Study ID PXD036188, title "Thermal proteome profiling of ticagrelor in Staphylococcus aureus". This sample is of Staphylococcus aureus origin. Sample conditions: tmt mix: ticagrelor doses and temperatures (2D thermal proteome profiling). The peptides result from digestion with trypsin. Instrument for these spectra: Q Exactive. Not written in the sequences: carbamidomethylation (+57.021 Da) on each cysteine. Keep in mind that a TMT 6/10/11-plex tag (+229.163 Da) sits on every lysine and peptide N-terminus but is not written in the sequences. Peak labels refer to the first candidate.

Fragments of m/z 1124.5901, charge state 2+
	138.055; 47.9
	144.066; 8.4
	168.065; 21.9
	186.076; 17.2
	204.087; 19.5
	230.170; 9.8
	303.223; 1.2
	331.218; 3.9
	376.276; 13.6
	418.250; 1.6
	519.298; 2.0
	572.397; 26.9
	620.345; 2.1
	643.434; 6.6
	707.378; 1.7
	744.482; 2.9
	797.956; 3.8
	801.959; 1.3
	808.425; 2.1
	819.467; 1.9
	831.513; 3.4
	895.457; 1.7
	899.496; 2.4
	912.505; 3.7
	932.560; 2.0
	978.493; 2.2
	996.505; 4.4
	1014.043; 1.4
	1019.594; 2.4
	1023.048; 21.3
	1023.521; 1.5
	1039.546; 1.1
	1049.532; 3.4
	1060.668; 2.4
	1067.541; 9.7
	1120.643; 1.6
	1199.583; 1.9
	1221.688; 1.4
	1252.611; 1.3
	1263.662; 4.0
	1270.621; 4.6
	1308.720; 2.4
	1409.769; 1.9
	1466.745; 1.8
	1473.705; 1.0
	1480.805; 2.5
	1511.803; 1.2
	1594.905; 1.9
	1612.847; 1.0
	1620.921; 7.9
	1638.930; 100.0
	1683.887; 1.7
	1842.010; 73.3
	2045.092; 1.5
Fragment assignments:
  376.28 y1
  572.40 y3
  643.43 y4
  744.48 y5
  831.51 y6
  932.56 y7
  1019.59 y8
  1120.64 y9
  1221.69 y10
  1308.72 y11
  331.22 b1
  418.25 b2
  519.30 b3
  620.35 b4
  707.38 b5
  808.43 b6
  895.46 b7
  996.51 b8
  1067.54 b9
  1263.66 b11
  978.49 b8-H2O
  1049.53 b9-H2O
  303.22 a1
  1039.55 a9
  138.06 HexNAc fragment oxonium
  144.07 HexNAc fragment oxonium
  168.07 HexNAc-2H2O oxonium
  186.08 HexNAc-H2O oxonium
  204.09 HexNAc oxonium
  1638.93 Y0
  1842.01 Y1
  230.17 whole tag
Rank 1: TSTTSTSTAPVK with O-linked sugar of composition HexNAc3 (+609.238 Da); the site is not settled
Assignment confidence: 90%
Competing matches: nothing close
Precursor neutral mass: 2247.166 Da